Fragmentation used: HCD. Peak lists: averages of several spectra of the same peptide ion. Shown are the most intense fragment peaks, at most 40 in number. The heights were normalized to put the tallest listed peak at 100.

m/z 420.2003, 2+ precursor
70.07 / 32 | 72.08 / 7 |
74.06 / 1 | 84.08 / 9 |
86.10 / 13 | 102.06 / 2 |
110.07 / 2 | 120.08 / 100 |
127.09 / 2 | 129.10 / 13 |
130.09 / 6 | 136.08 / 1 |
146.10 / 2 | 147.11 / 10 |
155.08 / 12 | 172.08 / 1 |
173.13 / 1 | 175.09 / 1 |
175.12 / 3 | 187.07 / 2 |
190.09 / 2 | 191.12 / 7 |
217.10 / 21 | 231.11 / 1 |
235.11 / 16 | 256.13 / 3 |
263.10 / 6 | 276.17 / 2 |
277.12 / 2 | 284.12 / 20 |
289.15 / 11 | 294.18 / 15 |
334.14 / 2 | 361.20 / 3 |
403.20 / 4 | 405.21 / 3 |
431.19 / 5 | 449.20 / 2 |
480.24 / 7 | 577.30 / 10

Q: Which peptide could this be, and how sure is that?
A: FDPGEFK 0.98

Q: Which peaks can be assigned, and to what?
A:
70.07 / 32 imm. P | 72.08 / 7 n/a |
74.06 / 1 n/a | 84.08 / 9 imm. K-NH3 |
86.10 / 13 n/a | 102.06 / 2 imm. E |
110.07 / 2 n/a | 120.08 / 100 imm. F |
127.09 / 2 int(PG-CO) | 129.10 / 13 y1-H2O |
130.09 / 6 y1-NH3 | 136.08 / 1 n/a |
146.10 / 2 n/a | 147.11 / 10 y1 |
155.08 / 12 int(PG) | 172.08 / 1 n/a |
173.13 / 1 n/a | 175.09 / 1 n/a |
175.12 / 3 n/a | 187.07 / 2 int(GE) |
190.09 / 2 n/a | 191.12 / 7 n/a |
217.10 / 21 n/a | 231.11 / 1 n/a |
235.11 / 16 a2 | 256.13 / 3 n/a |
263.10 / 6 b2 | 276.17 / 2 y2-H2O |
277.12 / 2 int(EF) | 284.12 / 20 int(PGE) |
289.15 / 11 y5++ | 294.18 / 15 y2 |
334.14 / 2 int(GEF) | 361.20 / 3 n/a |
403.20 / 4 n/a | 405.21 / 3 y3-H2O |
431.19 / 5 int(PGEF) | 449.20 / 2 n/a |
480.24 / 7 y4 | 577.30 / 10 y5

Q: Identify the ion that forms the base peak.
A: You are looking at imm. F at m/z 120.08, which corresponds to the immonium ion of phenylalanine.

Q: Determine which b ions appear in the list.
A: b2.

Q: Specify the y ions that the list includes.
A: y1, y2, y4 and y5.

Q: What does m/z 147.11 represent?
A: Ion: y1. m/z: 147.11. Corresponds to the last residue (K), charge 1+.